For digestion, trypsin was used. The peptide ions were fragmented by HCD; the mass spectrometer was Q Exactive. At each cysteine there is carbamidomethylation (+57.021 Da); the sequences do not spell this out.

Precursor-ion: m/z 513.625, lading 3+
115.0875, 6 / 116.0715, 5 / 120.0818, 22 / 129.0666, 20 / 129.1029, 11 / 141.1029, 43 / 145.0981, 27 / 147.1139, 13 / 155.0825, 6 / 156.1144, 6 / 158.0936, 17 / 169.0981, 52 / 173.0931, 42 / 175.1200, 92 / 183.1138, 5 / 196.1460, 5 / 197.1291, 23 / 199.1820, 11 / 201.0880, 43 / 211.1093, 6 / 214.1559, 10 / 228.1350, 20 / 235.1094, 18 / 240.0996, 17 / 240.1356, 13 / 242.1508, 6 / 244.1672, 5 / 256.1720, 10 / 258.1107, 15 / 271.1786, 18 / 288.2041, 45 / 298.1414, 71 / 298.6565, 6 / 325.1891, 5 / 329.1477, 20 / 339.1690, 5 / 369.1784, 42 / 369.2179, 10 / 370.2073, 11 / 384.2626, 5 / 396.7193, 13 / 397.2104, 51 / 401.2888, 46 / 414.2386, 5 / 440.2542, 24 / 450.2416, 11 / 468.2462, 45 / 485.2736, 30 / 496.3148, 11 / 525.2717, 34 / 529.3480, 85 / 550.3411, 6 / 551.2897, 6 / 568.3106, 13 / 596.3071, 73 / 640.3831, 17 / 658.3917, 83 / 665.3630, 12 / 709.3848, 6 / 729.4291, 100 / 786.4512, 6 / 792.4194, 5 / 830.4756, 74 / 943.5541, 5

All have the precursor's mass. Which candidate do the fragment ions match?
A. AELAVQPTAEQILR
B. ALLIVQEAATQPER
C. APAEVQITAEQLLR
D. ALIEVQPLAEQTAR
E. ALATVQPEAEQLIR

APAEVQITAEQLLR (C). Matched ions (b and y): 9 for A, 1 for B, 14 for C, 1 for D and 6 for E.

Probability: 99%
Assigned peaks:
729.4291 y6+
175.1200 y1+
529.3480 y4+
658.3917 y5+
830.4756 y7+
596.3071 b6+
298.1414 internal PAE
169.0981 b2+
397.2104 internal PAEV
401.2888 y3+
288.2041 y2+
468.2462 b5+
141.1029 a2+
201.0880 internal AE
173.0931 internal TA
369.1784 b4+
525.2717 internal PAEVQ
145.0981 internal TA-CO
440.2542 a5+
228.1350 internal VQ
329.1477 internal AEQ
271.1786 y2-NH3+
240.0996 internal EQ-H2O
640.3831 y5-H2O+
158.0936 y1-NH3+
258.1107 internal EQ
568.3106 a6+
240.1356 b3+
450.2416 b5-H2O+
214.1559 internal QI-CO
155.0825 internal TA-H2O
242.1508 internal QI
709.3848 b7+
943.5541 y8+
414.2386 internal QITA
384.2626 y3-NH3+